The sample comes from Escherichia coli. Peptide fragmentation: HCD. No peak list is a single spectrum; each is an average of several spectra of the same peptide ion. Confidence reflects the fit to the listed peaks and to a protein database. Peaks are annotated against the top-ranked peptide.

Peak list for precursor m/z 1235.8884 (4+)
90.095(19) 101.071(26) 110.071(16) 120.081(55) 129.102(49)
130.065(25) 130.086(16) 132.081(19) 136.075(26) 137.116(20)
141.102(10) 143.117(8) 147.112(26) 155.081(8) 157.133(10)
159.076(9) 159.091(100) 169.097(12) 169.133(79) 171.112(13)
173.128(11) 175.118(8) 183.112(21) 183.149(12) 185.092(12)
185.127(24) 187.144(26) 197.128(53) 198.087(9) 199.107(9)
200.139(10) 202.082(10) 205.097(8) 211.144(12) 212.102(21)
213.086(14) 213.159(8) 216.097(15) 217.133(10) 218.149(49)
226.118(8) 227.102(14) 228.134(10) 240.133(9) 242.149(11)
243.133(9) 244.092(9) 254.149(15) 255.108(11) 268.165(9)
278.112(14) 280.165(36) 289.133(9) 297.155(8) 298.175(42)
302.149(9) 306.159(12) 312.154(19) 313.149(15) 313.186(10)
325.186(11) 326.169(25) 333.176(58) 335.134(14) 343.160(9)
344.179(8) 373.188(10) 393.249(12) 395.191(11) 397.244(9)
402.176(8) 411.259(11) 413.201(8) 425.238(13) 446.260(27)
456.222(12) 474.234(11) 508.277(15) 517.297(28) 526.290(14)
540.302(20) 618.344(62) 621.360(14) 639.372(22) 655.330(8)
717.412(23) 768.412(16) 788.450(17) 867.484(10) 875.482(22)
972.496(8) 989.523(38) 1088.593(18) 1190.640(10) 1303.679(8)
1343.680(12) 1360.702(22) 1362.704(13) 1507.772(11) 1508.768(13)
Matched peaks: imm. W at 159.091, internal PV-CO at 169.133, y6 at 618.344, y3 at 333.176, imm. F at 120.081, internal PV at 197.128, y1-H2O at 129.102, y2 at 218.149, a3 at 298.175, y10 at 989.523, y5 at 517.297, y4 at 446.260, y1 at 147.112, imm. Q at 101.071, b3 at 326.169, internal AI at 185.127, y7 at 717.412, y9 at 875.482, b6 at 639.372, y14 at 1360.702, internal PVTLE at 540.302, internal DPV at 312.154, y11 at 1088.593, y8 at 788.450, y1-NH3 at 130.086, imm. H at 110.071, b7 at 768.412, internal NT at 216.097, b5-H2O at 508.277, b5 at 526.290, internal DP at 213.086, b6-H2O at 621.360, b4 at 425.238, internal AV at 171.112, b28-NH3++ at 1508.768, y14-NH3 at 1343.680, internal DP-CO at 185.092, y15 at 1507.772, internal PVTL at 411.259, internal PFGAT at 474.234, internal NS at 202.082, internal QAI at 313.186, internal AI-CO at 157.133, y2-H2O at 200.139, internal PFGA at 373.188, internal IN at 228.134, b8 at 867.484, internal PFG at 302.149, internal NDL at 343.160, internal SA at 159.076, internal LE at 243.133, a4 at 397.244, internal NT-H2O at 198.087, internal TLE at 344.179, y13 at 1303.679, internal AV-CO at 143.117, internal DPVT at 413.201, y10-NH3 at 972.496, internal FG at 205.097
Peptide: LDPVTLEVTQAIHNDLKPFGATINN[Deamidated]TTQTLWFGNTVNSAVTAIDAK
P(correct): 30%
Other candidates: LDPVTLEVTQAIHN[Deamidated]DLKPFGATINNTTQTLWFGNTVNSAVTAIDAK - 30%; LDPVTLEVTQAIHNDLKPFGATIN[Deamidated]NTTQTLWFGNTVNSAVTAIDAK - 30%
The peaks do not settle the modification site.
Source protein: Uncharacterized protein YncE (yncE, P76116) | Protein positions: 74-119 | Organism: Escherichia coli